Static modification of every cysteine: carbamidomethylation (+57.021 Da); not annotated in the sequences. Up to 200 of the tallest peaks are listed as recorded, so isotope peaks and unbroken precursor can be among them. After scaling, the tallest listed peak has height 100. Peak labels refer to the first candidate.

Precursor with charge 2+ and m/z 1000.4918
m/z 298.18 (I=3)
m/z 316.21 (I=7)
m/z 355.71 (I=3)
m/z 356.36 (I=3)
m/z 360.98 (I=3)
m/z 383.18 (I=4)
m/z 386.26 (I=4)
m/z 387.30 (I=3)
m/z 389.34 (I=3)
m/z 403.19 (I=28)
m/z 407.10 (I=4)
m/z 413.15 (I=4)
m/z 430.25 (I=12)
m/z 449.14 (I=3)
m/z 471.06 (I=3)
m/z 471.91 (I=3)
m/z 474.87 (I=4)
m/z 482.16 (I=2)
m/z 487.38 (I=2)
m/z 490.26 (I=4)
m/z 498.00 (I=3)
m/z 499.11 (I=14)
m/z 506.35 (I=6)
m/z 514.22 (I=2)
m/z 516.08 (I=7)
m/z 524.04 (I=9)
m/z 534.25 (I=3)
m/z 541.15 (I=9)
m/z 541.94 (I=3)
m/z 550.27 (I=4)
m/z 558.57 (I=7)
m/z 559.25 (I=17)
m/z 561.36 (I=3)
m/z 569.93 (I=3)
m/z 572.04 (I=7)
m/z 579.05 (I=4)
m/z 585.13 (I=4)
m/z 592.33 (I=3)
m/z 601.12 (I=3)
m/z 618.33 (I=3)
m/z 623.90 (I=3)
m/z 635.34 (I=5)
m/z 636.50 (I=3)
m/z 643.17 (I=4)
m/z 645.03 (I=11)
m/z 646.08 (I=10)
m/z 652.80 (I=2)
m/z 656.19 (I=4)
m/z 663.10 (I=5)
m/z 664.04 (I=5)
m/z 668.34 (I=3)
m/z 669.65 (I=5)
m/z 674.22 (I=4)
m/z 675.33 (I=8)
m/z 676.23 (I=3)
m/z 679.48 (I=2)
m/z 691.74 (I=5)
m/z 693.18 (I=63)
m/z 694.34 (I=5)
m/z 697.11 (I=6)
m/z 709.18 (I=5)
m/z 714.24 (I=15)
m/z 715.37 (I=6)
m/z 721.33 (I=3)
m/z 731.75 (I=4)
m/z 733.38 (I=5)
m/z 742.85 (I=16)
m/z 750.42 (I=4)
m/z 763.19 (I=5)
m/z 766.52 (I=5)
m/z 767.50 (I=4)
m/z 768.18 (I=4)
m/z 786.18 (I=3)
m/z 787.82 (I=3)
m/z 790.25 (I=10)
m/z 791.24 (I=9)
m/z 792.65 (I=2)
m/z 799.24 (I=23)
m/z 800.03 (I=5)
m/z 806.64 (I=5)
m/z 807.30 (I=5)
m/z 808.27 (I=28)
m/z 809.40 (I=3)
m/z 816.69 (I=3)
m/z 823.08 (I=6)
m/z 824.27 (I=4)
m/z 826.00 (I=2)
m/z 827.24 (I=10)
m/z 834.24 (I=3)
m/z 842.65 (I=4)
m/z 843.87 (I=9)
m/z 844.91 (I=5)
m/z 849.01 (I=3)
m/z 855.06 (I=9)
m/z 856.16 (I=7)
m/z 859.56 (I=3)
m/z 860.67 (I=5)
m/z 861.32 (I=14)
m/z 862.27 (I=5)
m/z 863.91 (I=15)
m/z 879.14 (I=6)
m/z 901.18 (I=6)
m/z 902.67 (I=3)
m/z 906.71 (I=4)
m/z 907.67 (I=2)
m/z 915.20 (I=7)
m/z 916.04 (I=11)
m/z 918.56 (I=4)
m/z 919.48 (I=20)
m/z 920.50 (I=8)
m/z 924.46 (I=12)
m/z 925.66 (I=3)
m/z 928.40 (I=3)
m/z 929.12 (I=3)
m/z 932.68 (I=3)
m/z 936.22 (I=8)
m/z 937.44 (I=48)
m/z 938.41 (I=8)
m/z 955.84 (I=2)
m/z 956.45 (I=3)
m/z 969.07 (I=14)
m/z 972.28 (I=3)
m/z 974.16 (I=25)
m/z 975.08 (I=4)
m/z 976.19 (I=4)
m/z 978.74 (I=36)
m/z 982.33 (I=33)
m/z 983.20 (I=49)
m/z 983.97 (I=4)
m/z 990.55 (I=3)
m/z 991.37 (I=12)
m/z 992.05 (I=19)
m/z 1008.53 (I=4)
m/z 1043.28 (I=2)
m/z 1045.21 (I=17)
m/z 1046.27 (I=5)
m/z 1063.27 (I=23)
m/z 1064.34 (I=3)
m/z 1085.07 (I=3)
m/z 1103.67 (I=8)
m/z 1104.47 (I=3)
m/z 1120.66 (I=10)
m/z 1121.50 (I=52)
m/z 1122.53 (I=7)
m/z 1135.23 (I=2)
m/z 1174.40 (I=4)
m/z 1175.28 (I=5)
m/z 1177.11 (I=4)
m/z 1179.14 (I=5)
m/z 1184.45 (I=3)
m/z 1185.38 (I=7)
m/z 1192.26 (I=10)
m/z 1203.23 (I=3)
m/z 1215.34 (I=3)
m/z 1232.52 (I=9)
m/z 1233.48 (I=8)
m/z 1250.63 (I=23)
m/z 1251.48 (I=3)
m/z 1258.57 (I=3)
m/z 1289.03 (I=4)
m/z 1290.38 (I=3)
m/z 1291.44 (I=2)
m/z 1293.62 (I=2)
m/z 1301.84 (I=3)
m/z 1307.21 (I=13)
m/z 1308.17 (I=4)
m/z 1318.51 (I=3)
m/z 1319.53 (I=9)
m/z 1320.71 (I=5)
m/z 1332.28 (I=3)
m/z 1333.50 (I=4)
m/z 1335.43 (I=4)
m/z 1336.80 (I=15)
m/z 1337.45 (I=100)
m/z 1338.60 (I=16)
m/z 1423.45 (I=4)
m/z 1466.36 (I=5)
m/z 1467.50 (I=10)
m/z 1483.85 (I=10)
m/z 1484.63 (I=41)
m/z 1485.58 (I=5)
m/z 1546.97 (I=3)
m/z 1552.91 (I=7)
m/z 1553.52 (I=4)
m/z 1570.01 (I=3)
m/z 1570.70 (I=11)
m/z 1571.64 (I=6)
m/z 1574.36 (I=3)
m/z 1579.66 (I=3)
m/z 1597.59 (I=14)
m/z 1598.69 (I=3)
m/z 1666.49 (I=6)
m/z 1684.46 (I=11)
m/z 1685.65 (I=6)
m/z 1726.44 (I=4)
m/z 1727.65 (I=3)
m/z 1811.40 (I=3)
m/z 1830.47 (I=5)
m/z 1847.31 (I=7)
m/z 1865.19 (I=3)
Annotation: 316.21 y2+, 403.19 b3+, 430.25 y3+, 516.08 b4+, 541.15 y4-H2O+, 559.25 y4+, 645.03 b5-H2O+, 675.33 y5-H2O+, 693.18 y5+, 694.34 y5+ 13C, 742.85 y12++, 790.25 y6-H2O+ or y13-H2O++, 799.24 y13++, 808.27 y6+, 809.40 y6+ 13C, 855.06 y14-H2O++, 861.32 b7-H2O+, 862.27 b7-H2O+ 13C, 863.91 y14++, 919.48 y7-H2O+, 920.50 y7-H2O+ 13C, 924.46 b15++, 937.44 y7+, 938.41 y7+ 13C, 1063.27 b9+, 1064.34 b9+ 13C, 1121.50 y9+, 1122.53 y9+ 13C, 1192.26 b10+, 1232.52 y10-H2O+, 1250.63 y10+, 1251.48 y10+ 13C, 1319.53 y11-H2O+, 1320.71 y11-H2O+ 13C, 1337.45 y11+, 1338.60 y11+ 13C, 1484.63 y12+, 1485.58 y12+ 13C, 1570.70 b13+, 1571.64 b13+ 13C, 1597.59 y13+, 1598.69 y13+ 13C, 1684.46 b14+, 1685.65 b14+ 13C
Ranked matches:
- CLELFSELAEDK(+6.02)ENYK(+6.02) (99%)
Mods: a heavy SILAC label on K12 and a heavy SILAC label on K16 | Monoisotopic mass: 1998.9647 Da | Error: +2.2 ppm | Backbone bonds with an ion: 13 of 15 | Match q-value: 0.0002 | Neutral mass: 1998.969 Da

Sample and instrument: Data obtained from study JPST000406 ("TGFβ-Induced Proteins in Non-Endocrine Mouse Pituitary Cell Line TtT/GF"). Source organism: Mus musculus. Sample details: strain: TtT/GF; material: cultured cells; silac mix: vehicle (light) and TGFβ (heavy); fraction: fraction 3. The proteins were cleaved with trypsin. Run on LTQ Orbitrap. The fragment scans are low resolution (about ±0.5 m/z).